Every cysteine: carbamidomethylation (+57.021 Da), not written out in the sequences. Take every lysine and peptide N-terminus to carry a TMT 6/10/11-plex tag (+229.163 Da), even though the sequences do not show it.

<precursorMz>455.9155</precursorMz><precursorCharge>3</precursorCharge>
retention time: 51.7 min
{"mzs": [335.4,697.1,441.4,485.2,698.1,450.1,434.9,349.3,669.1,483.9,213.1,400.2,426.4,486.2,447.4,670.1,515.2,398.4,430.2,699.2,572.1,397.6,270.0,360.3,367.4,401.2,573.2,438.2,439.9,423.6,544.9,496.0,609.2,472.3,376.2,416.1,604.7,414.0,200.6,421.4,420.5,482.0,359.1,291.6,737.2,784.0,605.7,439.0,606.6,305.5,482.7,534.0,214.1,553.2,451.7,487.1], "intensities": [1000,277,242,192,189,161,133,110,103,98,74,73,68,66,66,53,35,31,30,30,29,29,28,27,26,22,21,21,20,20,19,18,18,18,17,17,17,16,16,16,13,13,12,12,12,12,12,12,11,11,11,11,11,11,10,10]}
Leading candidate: LAAPDPGDPQR - 99%
Calculated monoisotopic mass: 1364.7251 Da; Error: -0.3 ppm; Intensity explained: 69%; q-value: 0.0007; Protein match: PRA1 family protein 2 (Praf2, Q9JIG8); Position in protein: 22-32; Protein's organism: Mus musculus; Order taken from the database: L1-A3, P4-D5, P9-R11
Ion assignments:
y6^2	335.4
b5^2	349.3
b6^2	397.6
y3	400.2
y3 M+1	401.2
y8^2	441.4
prec-H2O^3	450.1
b8^2	483.9
b3	485.2
b3 M+1	486.2
y4	515.2
y5	572.1
y6	669.1
y6 M+1	670.1
b5	697.1

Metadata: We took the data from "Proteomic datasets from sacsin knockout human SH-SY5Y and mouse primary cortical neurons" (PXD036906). Species of origin: Mus musculus. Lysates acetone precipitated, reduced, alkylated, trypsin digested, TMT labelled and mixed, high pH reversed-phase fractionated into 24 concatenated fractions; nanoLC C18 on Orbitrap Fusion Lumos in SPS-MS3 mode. Enzymatic digestion was performed using trypsin. Method used for fragmentation: CID. The fragment scans are low resolution (about ±0.5 m/z).